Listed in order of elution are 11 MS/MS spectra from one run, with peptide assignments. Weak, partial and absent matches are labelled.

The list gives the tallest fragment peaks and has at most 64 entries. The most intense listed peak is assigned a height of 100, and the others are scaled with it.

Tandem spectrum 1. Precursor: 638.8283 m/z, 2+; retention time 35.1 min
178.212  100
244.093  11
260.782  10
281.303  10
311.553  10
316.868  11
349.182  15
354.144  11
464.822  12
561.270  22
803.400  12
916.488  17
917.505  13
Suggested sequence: SSSVLK(gg)PDSSR
Confidence: very likely, 90%
Not ruled out: nothing close
Protein: Adhesion G protein-coupled receptor L1 (ADGRL1, O94910) | Observed mass: 1275.642 Da
Fragment matches:
349.182,y3 +SSR
561.270,y5 +PD
803.400,y6 +K(gg)
916.488,y7 +L
244.093,b3-18

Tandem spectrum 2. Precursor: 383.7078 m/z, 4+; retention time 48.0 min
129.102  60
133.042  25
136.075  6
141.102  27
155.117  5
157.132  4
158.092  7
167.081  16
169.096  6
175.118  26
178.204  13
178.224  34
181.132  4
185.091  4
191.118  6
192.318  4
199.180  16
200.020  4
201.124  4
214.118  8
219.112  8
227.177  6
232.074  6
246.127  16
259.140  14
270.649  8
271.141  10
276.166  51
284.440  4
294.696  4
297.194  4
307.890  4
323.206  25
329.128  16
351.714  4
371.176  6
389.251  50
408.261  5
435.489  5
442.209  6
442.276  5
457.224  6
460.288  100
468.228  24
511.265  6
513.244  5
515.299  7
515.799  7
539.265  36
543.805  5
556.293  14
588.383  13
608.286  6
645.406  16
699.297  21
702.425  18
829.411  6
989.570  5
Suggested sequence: EMKPAC(cam)IK(gg)ALTR
Confidence: near certain, 99%
Not ruled out: nothing close
Protein: Mitochondrial Rho GTPase 1 (RHOT1, Q8IXI2) | Observed mass: 1530.802 Da
Fragment matches:
175.118,y1 +R
276.166,y2 +T
389.251,y3 +L
460.288,y4 +A
702.425,y5 +K(gg)
351.714,y5^2+
408.261,y6^2+ +I
158.092,y1-17
259.140,y2-17
442.276,y4-18
371.176,b3-18
468.228,b4-18
539.265,b5-18
699.297,b6-18
141.102,internal PA-28
169.096,internal PA
232.074,internal AC(cam)
297.194,internal KPA
329.128,internal PAC(cam)
442.209,internal PAC(cam)I
457.224,internal KPAC(cam)
133.042,immonium C(cam)

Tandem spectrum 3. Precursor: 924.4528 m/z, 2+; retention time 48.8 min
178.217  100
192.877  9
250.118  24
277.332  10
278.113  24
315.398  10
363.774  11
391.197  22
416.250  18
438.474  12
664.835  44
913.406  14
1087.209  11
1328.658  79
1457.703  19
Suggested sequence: NYLEPGK(gg)EC(cam)VQPATK
Confidence: very likely, 90%
Not ruled out: nothing close
Protein: Sarcoplasmic/endoplasmic reticulum calcium ATPase 2 (ATP2A2, P16615) | Observed mass: 1846.891 Da
Fragment matches:
416.250,y4
1328.658,y11
664.835,y11^2+
1457.703,y12 +E
278.113,b2 +NY
391.197,b3 +L
250.118,a2

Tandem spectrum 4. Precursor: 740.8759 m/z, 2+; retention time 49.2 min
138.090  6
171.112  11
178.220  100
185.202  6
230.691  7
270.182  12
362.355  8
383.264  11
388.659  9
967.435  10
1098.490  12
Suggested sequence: AVVLMGK(gg)NTM(ox)MR
Confidence: toss-up, 45%
Not ruled out: AVVLMGK(gg)NTMM(ox)R - toss-up, 40%
Protein: Large ribosomal subunit protein uL10 (RPLP0, P05388) | Observed mass: 1479.737 Da
Fragment matches for the leading candidate:
967.435,y7
1098.490,y8 +M
171.112,b2 +AV
270.182,b3 +V
383.264,b4 +L

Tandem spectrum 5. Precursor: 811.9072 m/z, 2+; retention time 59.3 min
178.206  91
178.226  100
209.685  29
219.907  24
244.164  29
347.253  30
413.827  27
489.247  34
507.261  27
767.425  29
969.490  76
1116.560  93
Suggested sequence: YTK(gg)FSDSYASVIK
Confidence: very likely, 90%
Not ruled out: nothing close
Protein: CTP synthase 1 (CTPS1, P17812) | Observed mass: 1621.800 Da
Fragment matches:
767.425,y7
969.490,y9 +SD
1116.560,y10 +F
507.261,b3 +YTK(gg)
489.247,b3-18

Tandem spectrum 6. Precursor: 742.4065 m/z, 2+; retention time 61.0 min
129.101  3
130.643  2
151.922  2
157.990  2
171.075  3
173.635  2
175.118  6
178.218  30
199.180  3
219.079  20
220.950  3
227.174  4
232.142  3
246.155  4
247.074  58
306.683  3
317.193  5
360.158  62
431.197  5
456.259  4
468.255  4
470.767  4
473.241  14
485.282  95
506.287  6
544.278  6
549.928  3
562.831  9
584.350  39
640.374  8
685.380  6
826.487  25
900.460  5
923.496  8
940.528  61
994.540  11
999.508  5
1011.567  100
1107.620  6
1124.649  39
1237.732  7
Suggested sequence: DMLLANK(gg)VPAAAR
Confidence: near certain, 99%
Not ruled out: nothing close
Observed mass: 1482.798 Da
Fragment matches:
175.118,y1 +R
246.155,y2 +A
317.193,y3 +A
485.282,y5 +PA
584.350,y6 +V
826.487,y7 +K(gg)
940.528,y8 +N
470.767,y8^2+
1011.567,y9 +A
506.287,y9^2+
1124.649,y10 +L
562.831,y10^2+
1237.732,y11 +L
247.074,b2 +DM
360.158,b3 +L
473.241,b4 +L
544.278,b5 +A
900.460,b7 +NK(gg)
468.255,y5-17
923.496,y8-17
994.540,y9-17
1107.620,y10-17
219.079,a2
199.180,internal LL-28
227.174,internal LL

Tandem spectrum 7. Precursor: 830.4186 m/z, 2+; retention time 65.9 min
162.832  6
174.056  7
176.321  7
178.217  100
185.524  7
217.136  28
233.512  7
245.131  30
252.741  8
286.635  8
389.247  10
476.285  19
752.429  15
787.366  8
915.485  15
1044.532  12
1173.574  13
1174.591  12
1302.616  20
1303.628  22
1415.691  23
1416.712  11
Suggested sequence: MLLEEEYYLSK(gg)K
Confidence: very likely, 95%
Not ruled out: MLLEEEYYLSKK(gg) - long shot, 5%
Protein: Deubiquitinase MYSM1 (MYSM1, Q5VVJ2) | Observed mass: 1658.823 Da
Fragment matches for the leading candidate:
389.247,y2 +K(gg)K
476.285,y3 +S
752.429,y5 +YL
915.485,y6 +Y
1044.532,y7 +E
1173.574,y8 +E
1302.616,y9 +E
1415.691,y10 +L
245.131,b2 +ML
217.136,a2
1303.628,y9 13C

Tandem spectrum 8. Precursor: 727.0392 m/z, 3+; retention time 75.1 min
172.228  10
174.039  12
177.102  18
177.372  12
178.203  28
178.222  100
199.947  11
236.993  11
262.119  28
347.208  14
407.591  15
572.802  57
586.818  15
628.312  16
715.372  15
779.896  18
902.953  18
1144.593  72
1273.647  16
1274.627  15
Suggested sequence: GFGIFVEGVEPGSKAADSGLK(gg)
Confidence: toss-up, 60%
Not ruled out: GFGIFVEGVEPGSK(gg)AADSGLK - long shot, 30%
Protein: Rap guanine nucleotide exchange factor 6 (RAPGEF6, Q8TEU7) | Observed mass: 2178.096 Da
Fragment matches for the leading candidate:
1144.593,y11
572.802,y11^2+
1273.647,y12 +E
715.372,y14^2+ +GV
779.896,y15^2+ +E
902.953,y17^2+ +FV
262.119,b3 +GFG
628.312,y12-18^2+
177.102,a2

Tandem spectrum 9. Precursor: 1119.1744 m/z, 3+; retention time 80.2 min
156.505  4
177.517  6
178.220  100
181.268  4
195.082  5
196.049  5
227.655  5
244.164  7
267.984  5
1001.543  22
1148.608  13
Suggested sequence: DAPWTASSSEK(gg)APDMSSSEEFPSFGAQVAPK
Confidence: toss-up, 60%
Not ruled out: nothing close
Observed mass: 3354.501 Da
Fragment matches:
244.164,y2 +PK
1001.543,y10
1148.608,y11 +F

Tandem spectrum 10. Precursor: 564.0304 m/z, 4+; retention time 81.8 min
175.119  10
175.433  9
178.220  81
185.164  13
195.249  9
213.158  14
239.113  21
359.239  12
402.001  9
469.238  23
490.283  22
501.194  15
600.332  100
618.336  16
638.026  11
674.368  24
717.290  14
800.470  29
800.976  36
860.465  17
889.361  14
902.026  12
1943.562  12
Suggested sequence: HTMMFSATFPK(gg)EIQMLAR
Confidence: very likely, 90%
Not ruled out: nothing close
Observed mass: 2252.092 Da
Fragment matches:
175.119,y1 +R
359.239,y3 +LA
490.283,y4 +M
618.336,y5 +Q
860.465,y7 +EI
600.332,y9^2+ +PK(gg)
239.113,b2 +HT
501.194,b4 +MM
717.290,b6-18
889.361,b8-18
469.238,internal PK(gg)E

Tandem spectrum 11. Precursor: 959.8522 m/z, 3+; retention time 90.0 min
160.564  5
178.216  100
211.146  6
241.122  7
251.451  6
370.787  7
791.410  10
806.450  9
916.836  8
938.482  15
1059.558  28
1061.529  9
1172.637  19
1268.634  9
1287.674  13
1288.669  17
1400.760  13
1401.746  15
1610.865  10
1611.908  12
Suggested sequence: NLVAHGQAFSK(gg)PILDLGAEALIMQAR
Confidence: very likely, 90%
Not ruled out: nothing close
Protein: Armadillo repeat-containing protein 6 (ARMC6, Q6NXE6) | Observed mass: 2876.535 Da
Fragment matches:
1059.558,y10
1172.637,y11 +L
1287.674,y12 +D
1400.760,y13 +L
1610.865,y15 +PI
791.410,b8
938.482,b9 +F
1288.669,y12 13C

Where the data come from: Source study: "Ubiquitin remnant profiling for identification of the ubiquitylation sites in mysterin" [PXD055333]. Sample origin: Homo sapiens. The study maps ubiquitylation sites in the ubiquitin ligase mysterin by ubiquitin remnant (K-ε-GG) profiling. HEK293T cells transiently expressed FLAG-tagged wild-type mysterin or its RING finger, RZ finger, ATPase, or combined mutants, or an empty mock control, each in duplicate. Conditions of this sample: strain: HEK293T; material: cells; genotype: mysterin ATPase mutant (K2426A/K2775A) overexpression; extract: K-ε-GG ubiquitin remnant peptide enrichment. The proteins had been digested by trypsin. The instrument was Orbitrap Fusion Lumos, and the fragmentation method was HCD.